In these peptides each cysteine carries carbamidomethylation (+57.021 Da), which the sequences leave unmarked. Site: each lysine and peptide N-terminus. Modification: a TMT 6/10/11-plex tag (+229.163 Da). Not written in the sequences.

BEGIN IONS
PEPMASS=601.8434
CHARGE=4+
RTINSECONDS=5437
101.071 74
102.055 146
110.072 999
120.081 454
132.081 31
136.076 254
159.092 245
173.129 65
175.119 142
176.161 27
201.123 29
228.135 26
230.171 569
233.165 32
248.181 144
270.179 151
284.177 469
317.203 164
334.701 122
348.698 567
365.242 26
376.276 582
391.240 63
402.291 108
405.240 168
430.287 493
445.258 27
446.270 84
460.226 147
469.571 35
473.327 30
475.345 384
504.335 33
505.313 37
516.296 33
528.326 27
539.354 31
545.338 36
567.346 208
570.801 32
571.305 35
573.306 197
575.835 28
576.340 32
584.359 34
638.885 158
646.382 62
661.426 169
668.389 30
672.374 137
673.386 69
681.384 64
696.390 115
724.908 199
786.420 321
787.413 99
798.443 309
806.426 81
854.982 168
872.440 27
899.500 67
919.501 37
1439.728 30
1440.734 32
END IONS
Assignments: 175.12 [y1], 446.27 [y4], 545.34 [y5], 646.38 [y6], 806.43 [y7], 919.50 [y8], 638.89 [y9++], 724.91 [y11++], 798.44 [y12++], 854.98 [y13++], 317.20 [b1], 430.29 [b2], 567.35 [b3], 284.18 [b3++], 696.39 [b4], 348.70 [b4++], 405.24 [b5++], 402.29 [a2], 539.35 [a3], 668.39 [a4], 173.13 [int(TV-CO)], 201.12 [int(TV)], 102.06 [immonium E], 110.07 [immonium H], 120.08 [immonium F], 230.17 [cleaved tag]
Candidate peptides:
1. SLHELFGDKLCTVASLR (99%)
Formula: C101[13C]8H180N26[15N]2O30S; Monoisotopic mass: 2403.3350 Da; Precursor mass error: +3.9 ppm; Share of listed intensity explained: 60%; Bond coverage: 13 of 16; Protein: Albumin (ALB, A0ABI7XGQ1); Location: 89-105; Precursor neutral mass: 2403.344 Da; Stretches of unproven order: G7-D8, A14-L16

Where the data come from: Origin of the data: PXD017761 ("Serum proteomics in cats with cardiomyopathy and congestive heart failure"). This one is from Felis catus. The enzyme used for digestion was trypsin. Recorded on Q Exactive.